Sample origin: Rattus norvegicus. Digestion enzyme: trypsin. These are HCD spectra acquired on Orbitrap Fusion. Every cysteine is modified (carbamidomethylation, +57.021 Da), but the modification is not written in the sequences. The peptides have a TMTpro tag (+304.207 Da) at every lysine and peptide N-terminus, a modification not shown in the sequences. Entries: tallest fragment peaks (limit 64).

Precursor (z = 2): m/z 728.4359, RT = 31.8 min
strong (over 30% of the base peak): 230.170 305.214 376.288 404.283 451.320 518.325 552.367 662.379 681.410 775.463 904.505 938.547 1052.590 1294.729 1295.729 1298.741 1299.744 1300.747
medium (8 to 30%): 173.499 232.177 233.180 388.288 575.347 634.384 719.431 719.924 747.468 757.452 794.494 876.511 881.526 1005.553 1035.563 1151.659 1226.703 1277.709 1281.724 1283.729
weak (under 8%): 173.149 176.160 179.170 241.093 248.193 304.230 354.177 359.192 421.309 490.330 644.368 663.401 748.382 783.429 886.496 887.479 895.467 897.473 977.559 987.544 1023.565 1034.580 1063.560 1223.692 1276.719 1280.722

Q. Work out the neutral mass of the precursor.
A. With 1.00728 as the proton mass, (m/z − 1.00728) × 2 = 1454.857 Da.

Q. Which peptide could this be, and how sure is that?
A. VNGSLETK (0.99)

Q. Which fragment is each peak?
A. 451.320 [y1], 552.367 [y2], 681.410 [y3], 794.494 [y4], 881.526 [y5], 938.547 [y6], 1052.590 [y7], 404.283 [b1], 518.325 [b2], 575.347 [b3], 662.379 [b4], 775.463 [b5], 904.505 [b6], 1005.553 [b7], 663.401 [y3-H2O], 1034.580 [y7-H2O], 1035.563 [y7-NH3], 644.368 [b4-H2O], 757.452 [b5-H2O], 886.496 [b6-H2O], 887.479 [b6-NH3], 987.544 [b7-H2O], 376.288 [a1], 490.330 [a2], 634.384 [a4], 747.468 [a5], 876.511 [a6], 977.559 [a7], 719.431 [precursor-H2O++], 719.924 [precursor-NH3++], 305.214 [cleaved tag]